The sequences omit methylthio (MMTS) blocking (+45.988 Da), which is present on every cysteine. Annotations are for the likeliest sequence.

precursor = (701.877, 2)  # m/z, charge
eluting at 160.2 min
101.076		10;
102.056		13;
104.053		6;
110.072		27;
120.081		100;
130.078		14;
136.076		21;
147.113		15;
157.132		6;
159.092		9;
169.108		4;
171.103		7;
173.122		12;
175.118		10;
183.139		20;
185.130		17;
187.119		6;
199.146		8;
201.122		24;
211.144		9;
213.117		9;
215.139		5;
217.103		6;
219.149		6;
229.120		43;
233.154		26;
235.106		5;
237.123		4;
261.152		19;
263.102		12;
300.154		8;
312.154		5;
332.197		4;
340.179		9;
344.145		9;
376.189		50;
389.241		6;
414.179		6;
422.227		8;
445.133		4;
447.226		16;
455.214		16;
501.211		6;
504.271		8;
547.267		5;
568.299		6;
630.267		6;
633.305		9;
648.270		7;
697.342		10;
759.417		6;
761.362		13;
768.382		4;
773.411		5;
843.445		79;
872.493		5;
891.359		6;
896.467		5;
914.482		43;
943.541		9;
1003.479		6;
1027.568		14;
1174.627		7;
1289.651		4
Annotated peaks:
102.056	imm. E
120.081	imm. F
147.113	y1
157.132	int LA-CO
185.130	int LA
201.122	a2
211.144	int PL
229.120	b2
235.106	int DF-CO
263.102	int DF
332.197	int FLA
376.189	b3
389.241	y3
422.227	y7^2
447.226	int DFLA
455.214	int PLED
504.271	y4
568.299	int PLEDL
633.305	y5
697.342	int PLEDLE
843.445	y7
896.467	y8-H2O
914.482	y8
1027.568	y9
1174.627	y10
1289.651	y11
Candidates: {"IDFLAPLEDLEK": "99%"}
PTMs: none; Elemental formula: C65H103N13O21; Matched intensity: 60%; Cleavages seen: 9 of 11; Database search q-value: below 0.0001

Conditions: The sample material stems from Gallus gallus. Sample details: strain: specific-pathogen-free White Leghorn; material: spleen; time: 4 days post-infection. The proteins had been digested by trypsin. Spectra were acquired on Q Exactive.